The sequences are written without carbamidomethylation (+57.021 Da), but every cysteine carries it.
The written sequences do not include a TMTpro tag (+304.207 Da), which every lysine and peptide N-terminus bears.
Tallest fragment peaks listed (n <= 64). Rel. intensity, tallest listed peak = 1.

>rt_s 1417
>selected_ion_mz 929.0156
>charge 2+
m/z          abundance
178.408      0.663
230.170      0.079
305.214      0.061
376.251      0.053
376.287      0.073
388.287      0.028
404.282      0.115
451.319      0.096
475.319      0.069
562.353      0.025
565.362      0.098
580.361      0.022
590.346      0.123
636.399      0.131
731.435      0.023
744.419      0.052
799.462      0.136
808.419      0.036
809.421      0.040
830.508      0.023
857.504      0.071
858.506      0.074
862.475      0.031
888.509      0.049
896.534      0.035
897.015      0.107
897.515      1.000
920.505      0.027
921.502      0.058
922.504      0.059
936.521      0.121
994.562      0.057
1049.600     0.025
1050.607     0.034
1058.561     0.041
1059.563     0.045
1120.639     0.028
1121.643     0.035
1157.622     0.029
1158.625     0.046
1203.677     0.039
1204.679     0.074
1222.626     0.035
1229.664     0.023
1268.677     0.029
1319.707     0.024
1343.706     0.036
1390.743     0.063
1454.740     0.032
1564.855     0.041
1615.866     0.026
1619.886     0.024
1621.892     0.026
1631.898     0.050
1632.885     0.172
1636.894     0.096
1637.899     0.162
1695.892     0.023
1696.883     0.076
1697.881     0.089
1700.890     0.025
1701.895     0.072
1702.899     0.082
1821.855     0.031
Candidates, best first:
1) VADM[Oxidation]ALHYANK: near certain, 99%
Mods: oxidation on M4
Formula: C70[13C]14H135N17[15N]4O23S
Error: +3.0 ppm
Matched intensity: 35%
Backbone bonds with an ion: 10 of 10
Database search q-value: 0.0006
Taxon: Homo sapiens
Stretches of unproven order: none
Identified fragments:
  305.21 tag ion
  376.29 a1
  404.28 b1
  451.32 y1
  475.32 b2
  562.35 a3
  565.36 y2
  590.35 b3
  636.40 y3
  744.42 b5-CH4SO
  799.46 y4
  808.42 b5
  857.50 b6-CH4SO
  858.51 b6-CH4SO isotope
  897.02 precursor-CH4SO 2+
  920.51 precursor-NH3 2+
  921.50 b6
  922.50 b6 isotope
  936.52 y5
  994.56 b7-CH4SO
  1049.60 y6
  1058.56 b7
  1059.56 b7 isotope
  1120.64 y7
  1121.64 y7 isotope
  1157.62 b8-CH4SO
  1203.68 y8-CH4SO

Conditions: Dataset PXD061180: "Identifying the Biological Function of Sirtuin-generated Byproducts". In terms of species, the sample is from Homo sapiens. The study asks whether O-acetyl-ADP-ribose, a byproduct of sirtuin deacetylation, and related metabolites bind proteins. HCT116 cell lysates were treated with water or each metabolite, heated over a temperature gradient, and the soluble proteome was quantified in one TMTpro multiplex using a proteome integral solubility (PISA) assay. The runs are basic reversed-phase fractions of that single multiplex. Experimental condition: strain: HCT116; material: cell lysate; extract: soluble fraction after 48-58 °C heat gradient; multiplexed treatments: water control, O-acetyl-ADP-ribose, ADP-ribose, nicotinamide, NAD, AMP (1 mM each). Proteolysis was carried out with trypsin. Instrument: Orbitrap Fusion Lumos; fragmentation: HCD.